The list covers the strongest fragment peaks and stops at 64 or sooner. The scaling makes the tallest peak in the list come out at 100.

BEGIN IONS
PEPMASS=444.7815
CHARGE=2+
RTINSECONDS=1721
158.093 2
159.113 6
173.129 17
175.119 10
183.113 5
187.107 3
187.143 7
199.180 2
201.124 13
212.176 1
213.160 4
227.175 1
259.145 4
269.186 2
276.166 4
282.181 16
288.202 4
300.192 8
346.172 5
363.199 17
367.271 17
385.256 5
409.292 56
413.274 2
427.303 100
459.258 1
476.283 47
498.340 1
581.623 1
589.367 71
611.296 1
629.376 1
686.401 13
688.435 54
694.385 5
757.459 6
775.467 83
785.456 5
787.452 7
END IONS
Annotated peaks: y1-17 = 158.093, int SV-28 = 159.113, a2 = 173.129, y1 = 175.119, b2-18 = 183.113, int SV = 187.107, int LL-28 = 199.180, b2 = 201.124, int VL = 213.160, int LL = 227.175, y2 = 276.166, b3-18 = 282.181, b3 = 300.192, y3-17 = 346.172, y3 = 363.199, b4 = 413.274, y4-17 = 459.258, y4 = 476.283, y5 = 589.367, y6 = 688.435, y7-18 = 757.459, y7 = 775.467
Hits: {"ISVLLSTR": 0.99}
Formula: C39H73N11O12
Monoisotopic mass: 887.5440 Da
Share of listed intensity explained: 62%
Cleavages seen: 7 of 7
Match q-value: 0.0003

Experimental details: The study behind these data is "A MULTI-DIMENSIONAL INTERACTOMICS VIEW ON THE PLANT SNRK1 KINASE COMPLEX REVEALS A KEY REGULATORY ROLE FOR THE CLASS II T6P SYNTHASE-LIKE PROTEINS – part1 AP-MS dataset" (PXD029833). Sample: Arabidopsis thaliana. The protease used was trypsin.